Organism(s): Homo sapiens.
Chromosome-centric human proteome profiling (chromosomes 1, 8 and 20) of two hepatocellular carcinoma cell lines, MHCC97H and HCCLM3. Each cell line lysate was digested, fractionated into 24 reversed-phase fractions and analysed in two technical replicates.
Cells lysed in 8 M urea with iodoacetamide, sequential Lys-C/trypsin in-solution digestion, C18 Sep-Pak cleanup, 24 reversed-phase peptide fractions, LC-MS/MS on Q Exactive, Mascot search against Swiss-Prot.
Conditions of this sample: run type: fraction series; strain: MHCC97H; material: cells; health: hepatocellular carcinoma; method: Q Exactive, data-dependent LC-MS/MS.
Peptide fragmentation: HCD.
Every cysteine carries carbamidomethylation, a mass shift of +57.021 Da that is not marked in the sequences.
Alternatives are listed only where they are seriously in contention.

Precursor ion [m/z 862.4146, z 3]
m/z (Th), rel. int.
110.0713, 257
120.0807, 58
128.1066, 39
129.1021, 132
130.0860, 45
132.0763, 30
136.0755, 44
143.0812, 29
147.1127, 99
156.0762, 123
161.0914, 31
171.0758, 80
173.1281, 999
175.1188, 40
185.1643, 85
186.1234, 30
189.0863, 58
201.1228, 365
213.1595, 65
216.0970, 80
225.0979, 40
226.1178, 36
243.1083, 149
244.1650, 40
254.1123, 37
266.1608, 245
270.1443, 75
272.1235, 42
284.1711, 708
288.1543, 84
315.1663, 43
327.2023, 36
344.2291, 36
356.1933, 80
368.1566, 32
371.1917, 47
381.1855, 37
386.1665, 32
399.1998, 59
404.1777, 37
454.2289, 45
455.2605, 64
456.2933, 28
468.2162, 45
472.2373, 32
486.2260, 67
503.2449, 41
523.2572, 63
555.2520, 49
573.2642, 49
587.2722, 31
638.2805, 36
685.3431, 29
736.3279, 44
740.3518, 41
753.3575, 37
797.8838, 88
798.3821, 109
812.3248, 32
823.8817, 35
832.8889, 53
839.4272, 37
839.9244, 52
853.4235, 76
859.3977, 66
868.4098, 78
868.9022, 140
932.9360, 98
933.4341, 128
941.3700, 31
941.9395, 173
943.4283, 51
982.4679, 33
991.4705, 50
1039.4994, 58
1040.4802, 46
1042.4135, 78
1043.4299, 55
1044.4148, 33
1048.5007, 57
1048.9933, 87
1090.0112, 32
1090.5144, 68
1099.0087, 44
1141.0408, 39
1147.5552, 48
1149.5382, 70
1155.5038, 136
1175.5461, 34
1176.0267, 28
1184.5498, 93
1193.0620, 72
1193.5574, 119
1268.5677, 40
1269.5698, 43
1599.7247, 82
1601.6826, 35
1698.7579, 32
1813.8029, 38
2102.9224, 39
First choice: SLSTTNVFACSDRPTVIYSSN(+0.98)HK
Confidence: very high, 99%
Error: -0.3 ppm
Share of listed intensity explained: 70%
Bonds covered: 15 of 22
Protein match: DNA damage-binding protein 1 (DDB1, Q16531)
Protein positions: 643-665
Taxon: Homo sapiens
Observed mass: 2584.222 Da
Residues the ladder does not order: S1-L2, C10-V16
Fragment annotation:
| m/z | ion |
|---|---|
| 110.0713 | immonium H |
| 120.0807 | immonium F |
| 129.1021 | y1-H2O |
| 130.0860 | y1-NH3 |
| 136.0755 | immonium Y |
| 147.1127 | y1 |
| 161.0914 | int ST-CO |
| 171.0758 | int ST-H2O |
| 173.1281 | a2 |
| 185.1643 | int VI-CO |
| 189.0863 | int ST |
| 201.1228 | b2 |
| 213.1595 | int VI |
| 216.0970 | int TN |
| 266.1608 | y2-H2O |
| 270.1443 | b3-H2O |
| 284.1711 | y2 |
| 288.1543 | b3 |
| 315.1663 | int TNV |
| 371.1917 | b4-H2O |
| 381.1855 | y3-H2O |
| 399.1998 | y3 |
| 404.1777 | int STTN |
| 468.2162 | y4-H2O |
| 472.2373 | b5-H2O |
| 486.2260 | y4 |
| 555.2520 | y5-H2O |
| 573.2642 | y5 |
| 587.2722 | b6-NH3 |
| 685.3431 | b7-H2O |
| 736.3279 | y6 |
| 823.8817 | y14-H2O²⁺ |
| 832.8889 | y14²⁺ |
| 859.3977 | y15-H2O²⁺ |
| 868.4098 | y15²⁺ |
| 868.9022 | b16²⁺ |
| 932.9360 | y16-H2O²⁺ |
| 933.4341 | y16-NH3²⁺ |
| 941.9395 | y16²⁺ |
| 982.4679 | y17-H2O²⁺ |
| 991.4705 | y17²⁺ |
| 1039.4994 | y18-H2O²⁺ |
| 1048.5007 | y18²⁺ |
| 1048.9933 | y18²⁺ M+1 |
| 1090.0112 | y19-H2O²⁺ |
| 1090.5144 | y19-NH3²⁺ |
| 1099.0087 | y19²⁺ |
| 1141.0408 | y20-NH3²⁺ |
| 1149.5382 | y20²⁺ |
| 1184.5498 | y21-NH3²⁺ |
| 1193.0620 | y21²⁺ |
| 1193.5574 | y21²⁺ M+1 |